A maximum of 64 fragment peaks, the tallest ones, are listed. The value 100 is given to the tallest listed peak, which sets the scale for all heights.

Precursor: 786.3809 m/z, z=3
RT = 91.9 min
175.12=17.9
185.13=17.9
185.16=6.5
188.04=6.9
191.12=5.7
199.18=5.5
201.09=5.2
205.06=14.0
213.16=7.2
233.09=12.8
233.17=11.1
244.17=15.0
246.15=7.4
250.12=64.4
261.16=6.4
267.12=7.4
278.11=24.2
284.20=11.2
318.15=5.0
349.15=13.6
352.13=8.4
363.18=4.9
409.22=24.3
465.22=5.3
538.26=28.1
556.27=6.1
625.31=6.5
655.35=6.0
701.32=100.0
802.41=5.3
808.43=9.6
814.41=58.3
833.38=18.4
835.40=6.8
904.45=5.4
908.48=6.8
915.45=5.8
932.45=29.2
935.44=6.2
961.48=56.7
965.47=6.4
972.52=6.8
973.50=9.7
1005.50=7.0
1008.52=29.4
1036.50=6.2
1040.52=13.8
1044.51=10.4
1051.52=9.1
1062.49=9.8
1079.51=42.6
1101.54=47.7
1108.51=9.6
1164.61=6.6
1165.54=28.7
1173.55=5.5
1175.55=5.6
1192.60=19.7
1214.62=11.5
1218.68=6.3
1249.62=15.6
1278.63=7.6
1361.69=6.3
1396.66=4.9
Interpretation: NYAEAK[+57.0215]DVFLGMFLYEYAR
How sure: very low
Not ruled out: NYAE[+57.0215]AKDVFLGMFLYEYAR (very low); NYAEAKD[+57.0215]VFLGMFLYEYAR (very low); NYAEAKDVFLGM[+57.0215]FLYEYAR (very low)
These differ only in where the modification sits.
Explained peaks (top candidate): y1 at 175.12 | internal AE at 201.09 | internal FL-28 at 233.17 | y2 at 246.15 | a2 at 250.12 | internal FL at 261.16 | b2 at 278.11 | b3 at 349.15 | y3 at 409.22 | y4 at 538.26 | y5 at 701.32 | y6 at 814.41 | y7 at 961.48 | y17^2 at 1040.52 | b12 at 1396.66

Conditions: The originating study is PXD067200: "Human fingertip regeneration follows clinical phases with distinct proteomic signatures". The sample was sourced from Homo sapiens. Sample details: material: wound fluid; clinical group: fingertip amputation wound; treatment: silicone finger cap. Cleavage enzyme: trypsin. Note that the instrument was Q Exactive HF.